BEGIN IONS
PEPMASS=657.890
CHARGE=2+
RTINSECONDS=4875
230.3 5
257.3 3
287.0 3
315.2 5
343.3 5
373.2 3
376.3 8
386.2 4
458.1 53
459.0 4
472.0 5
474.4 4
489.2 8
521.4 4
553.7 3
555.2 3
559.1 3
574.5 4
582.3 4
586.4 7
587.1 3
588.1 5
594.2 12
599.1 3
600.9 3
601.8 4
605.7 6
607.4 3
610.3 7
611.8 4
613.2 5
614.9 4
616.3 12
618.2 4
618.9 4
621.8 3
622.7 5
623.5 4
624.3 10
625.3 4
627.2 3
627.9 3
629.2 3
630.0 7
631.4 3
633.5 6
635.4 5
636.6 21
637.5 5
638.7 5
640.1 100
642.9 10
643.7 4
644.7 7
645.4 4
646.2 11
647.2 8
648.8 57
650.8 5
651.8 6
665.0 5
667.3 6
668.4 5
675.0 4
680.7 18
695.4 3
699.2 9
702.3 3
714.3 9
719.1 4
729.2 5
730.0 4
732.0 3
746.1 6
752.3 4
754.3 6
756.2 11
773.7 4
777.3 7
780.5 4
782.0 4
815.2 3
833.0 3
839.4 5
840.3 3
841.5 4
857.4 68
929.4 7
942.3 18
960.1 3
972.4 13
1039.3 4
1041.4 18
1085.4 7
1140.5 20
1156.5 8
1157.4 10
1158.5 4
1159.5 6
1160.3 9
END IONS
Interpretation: [TMT6plex]-LDQLGWVVR (confidence 99%)
Chemical formula: C58[13C]4H100N15[15N]O15
Calculated monoisotopic mass: 1313.7659 Da
Bonds covered: 8 of 8
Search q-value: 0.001
Source protein: Reticulon-2 (Rtn2, O70622)
Location: 144-152
Organism: Mus musculus
Neutral mass: 1313.765 Da
Order not shown by the fragments: none
Interpreted peaks: 857.4 y7, 648.8 p-H2O^2, 458.1 b2, 1140.5 b8, 942.3 b6, 1041.4 b7, 972.4 y8, 616.3 y5, 756.2 b5, 699.2 b4, 729.2 y6, 315.2 a1, 459.0 b2 M+1, 373.2 y3, 559.1 y4

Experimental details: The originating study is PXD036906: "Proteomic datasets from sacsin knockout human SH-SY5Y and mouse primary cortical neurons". The origin of the sample is Mus musculus. Digest: trypsin. Precursor fragmentation: CID. Expect fragment mass errors of up to 0.5 m/z.